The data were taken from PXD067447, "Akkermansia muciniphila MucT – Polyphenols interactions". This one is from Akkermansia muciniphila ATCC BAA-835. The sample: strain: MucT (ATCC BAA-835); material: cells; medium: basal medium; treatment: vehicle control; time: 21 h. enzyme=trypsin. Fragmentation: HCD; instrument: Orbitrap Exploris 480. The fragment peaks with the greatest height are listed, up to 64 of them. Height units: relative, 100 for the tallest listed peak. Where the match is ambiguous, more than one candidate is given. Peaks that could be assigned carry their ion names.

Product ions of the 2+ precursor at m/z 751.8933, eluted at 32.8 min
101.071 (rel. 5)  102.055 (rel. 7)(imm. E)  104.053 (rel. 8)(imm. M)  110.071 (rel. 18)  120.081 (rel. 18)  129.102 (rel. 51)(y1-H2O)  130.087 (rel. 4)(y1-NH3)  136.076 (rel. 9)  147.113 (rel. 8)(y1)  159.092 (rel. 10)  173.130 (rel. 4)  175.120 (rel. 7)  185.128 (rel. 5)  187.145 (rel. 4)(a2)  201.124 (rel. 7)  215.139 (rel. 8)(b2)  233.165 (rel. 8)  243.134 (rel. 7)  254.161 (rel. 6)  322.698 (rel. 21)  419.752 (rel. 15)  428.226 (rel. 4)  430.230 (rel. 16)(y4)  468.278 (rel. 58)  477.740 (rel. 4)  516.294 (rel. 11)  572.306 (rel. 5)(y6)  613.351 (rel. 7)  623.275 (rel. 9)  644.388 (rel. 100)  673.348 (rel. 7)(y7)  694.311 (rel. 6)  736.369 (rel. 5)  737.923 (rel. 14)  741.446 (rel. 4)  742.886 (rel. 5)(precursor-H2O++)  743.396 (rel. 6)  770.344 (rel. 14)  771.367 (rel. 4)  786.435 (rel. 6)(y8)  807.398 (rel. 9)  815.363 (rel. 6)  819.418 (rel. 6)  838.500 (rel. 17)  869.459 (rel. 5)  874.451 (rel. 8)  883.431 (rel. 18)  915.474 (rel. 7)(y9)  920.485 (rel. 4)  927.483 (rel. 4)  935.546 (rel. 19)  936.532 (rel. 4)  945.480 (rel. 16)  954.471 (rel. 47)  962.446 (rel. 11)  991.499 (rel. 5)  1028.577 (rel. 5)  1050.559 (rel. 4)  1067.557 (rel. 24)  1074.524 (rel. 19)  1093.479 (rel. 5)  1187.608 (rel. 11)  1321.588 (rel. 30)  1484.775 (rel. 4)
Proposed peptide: LTMELELTAAPEGK
Conf.: 90%
Not ruled out: nothing close
Mods: none
Theoretical neutral mass: 1501.7698 Da
Mass error: +1.5 ppm
Matched intensity: 17%
Cleavages seen: 7 of 13
Protein match: Beta-hexosaminidase Amuc_2136 (Amuc_2136, B2UPR7)
Protein positions: 627-640
Species: Akkermansia muciniphila
Measured neutral mass: 1501.772 Da
Stretches of unproven order: L1-T2, M3-L5, P11-G13
Probably mixed in: FIAHDADLALLEADDPRPFK (3+, m/z 752.06): y5 644.39, b7 770.34, b8 883.43, y8 945.48, b9 954.47, b10 1067.56, y9 1074.52, y10 1187.61